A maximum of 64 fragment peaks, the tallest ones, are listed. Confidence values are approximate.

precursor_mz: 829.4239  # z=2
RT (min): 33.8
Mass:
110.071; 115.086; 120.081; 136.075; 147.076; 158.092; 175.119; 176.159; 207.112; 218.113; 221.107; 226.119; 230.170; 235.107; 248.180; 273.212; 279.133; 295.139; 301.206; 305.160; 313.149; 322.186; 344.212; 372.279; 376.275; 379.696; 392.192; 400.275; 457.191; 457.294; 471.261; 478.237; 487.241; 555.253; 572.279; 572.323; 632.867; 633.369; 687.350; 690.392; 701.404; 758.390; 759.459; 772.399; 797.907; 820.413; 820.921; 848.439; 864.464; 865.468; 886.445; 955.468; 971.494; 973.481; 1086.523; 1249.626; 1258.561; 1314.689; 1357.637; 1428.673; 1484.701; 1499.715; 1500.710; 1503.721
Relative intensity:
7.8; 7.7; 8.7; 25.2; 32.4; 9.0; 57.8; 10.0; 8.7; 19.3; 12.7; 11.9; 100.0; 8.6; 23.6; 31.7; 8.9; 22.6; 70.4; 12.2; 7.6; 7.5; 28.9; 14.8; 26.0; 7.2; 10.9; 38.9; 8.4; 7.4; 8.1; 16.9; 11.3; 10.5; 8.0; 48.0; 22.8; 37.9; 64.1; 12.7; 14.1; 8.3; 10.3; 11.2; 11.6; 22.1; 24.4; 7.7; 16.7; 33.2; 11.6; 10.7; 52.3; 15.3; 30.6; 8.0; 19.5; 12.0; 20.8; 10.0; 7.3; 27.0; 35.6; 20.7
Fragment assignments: 175.12 (y1+) | 322.19 (y2+) | 572.28 (y4+) | 772.40 (y6+) | 971.49 (y8+) | 1086.52 (y9+) | 1258.56 (y11+) | 1357.64 (y12+) | 301.21 (b1+) | 400.28 (b2+) | 457.29 (b3+) | 572.32 (b4+) | 687.35 (b5+) | 758.39 (b6+) | 886.45 (b7+) | 973.48 (b8+) | 1249.63 (b10+) | 158.09 (y1-NH3+) | 305.16 (y2-NH3+) | 392.19 (y3-NH3+) | 555.25 (y4-NH3+) | 955.47 (b8-H2O+) | 273.21 (a1+) | 372.28 (a2+) | 820.41 (prec-H2O++) | 207.11 (int SF-CO) | 235.11 (int SF) | 120.08 (immonium F) | 136.08 (immonium Y) | 230.17 (whole tag) | 820.92 (prec-H2O++ M+1)
Peptide matches: {"(+229.16)-AVGDDAQSIYSFR": "99%"}
Chemical formula: C70[13C]4H113N18[15N]O24; Theoretical neutral mass: 1656.8310 Da; Precursor mass error: +1.3 ppm; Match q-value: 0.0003; Protein: DNA 3'-5' helicase (DQK91_10835, A0A6P1ZFX8); Taxon: Oceanidesulfovibrio marinus; Neutral mass: 1656.833 Da; Cleavage: one end was not made by the enzyme

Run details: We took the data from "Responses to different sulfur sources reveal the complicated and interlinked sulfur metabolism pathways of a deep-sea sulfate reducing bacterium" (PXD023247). The sample is from Oceanidesulfovibrio marinus. Proteins were cut into peptides with trypsin. Recorded with HCD fragmentation (instrument: Q Exactive Plus).